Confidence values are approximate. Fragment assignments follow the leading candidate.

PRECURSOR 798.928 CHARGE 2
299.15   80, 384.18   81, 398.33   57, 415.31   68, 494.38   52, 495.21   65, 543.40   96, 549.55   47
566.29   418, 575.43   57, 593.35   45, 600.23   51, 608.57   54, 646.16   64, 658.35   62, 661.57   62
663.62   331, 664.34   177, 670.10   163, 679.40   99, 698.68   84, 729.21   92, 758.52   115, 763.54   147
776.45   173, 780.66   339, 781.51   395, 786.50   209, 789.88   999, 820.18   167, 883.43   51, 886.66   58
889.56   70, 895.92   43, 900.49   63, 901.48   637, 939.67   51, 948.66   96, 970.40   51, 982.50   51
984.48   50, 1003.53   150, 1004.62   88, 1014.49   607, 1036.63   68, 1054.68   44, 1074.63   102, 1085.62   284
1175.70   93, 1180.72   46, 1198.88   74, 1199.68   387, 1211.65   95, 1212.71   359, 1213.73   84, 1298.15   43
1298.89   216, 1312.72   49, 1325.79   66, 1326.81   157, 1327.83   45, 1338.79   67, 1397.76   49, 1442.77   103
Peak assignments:
- y3, 415.31
- y4, 543.40
- y5, 658.35
- y6, 786.50
- y7, 901.48
- y8, 1014.49
- y9, 1085.62
- y10, 1199.68
- y11, 1298.89
- y12, 1397.76
- b3, 299.15
- b9, 939.67
- b10, 1054.68
- b13, 1442.77
- y7-H2O, 883.43
- b5-H2O, 494.38
- b5-NH3, 495.21
- b6-NH3, 566.29
- b7-NH3, 679.40
- b10-H2O, 1036.63
- b12-NH3, 1312.72
- prec-H2O 2+, 789.88
Proposed sequence: QAVVNAIDQDQFIK[+8.0142] (prob. 99%)
Modifications: a heavy SILAC label on K14
Formula: C64[13C]6H113N17[15N]2O23
Calculated mass: 1595.8399 Da
Matched intensity: 50%
Backbone bonds with an ion: 11 of 13
Source protein: RGD-containing lipoprotein (rlp, A0A0H3KA58)
Residues: 542-555
Precursor neutral mass: 1595.841 Da

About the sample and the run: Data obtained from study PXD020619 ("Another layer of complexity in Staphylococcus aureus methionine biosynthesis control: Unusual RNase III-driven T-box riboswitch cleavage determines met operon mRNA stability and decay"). The biological source of the sample is Staphylococcus aureus subsp. aureus str. Newman. Recorded for this sample: strain: Newman; material: cells; medium: chemically defined medium without methionine; treatment: methionine addition after methionine deprivation; dose: 10 mM methionine. Peptides were produced with trypsin as the protease. Low-resolution MS/MS; allow 0.5 m/z on fragment masses.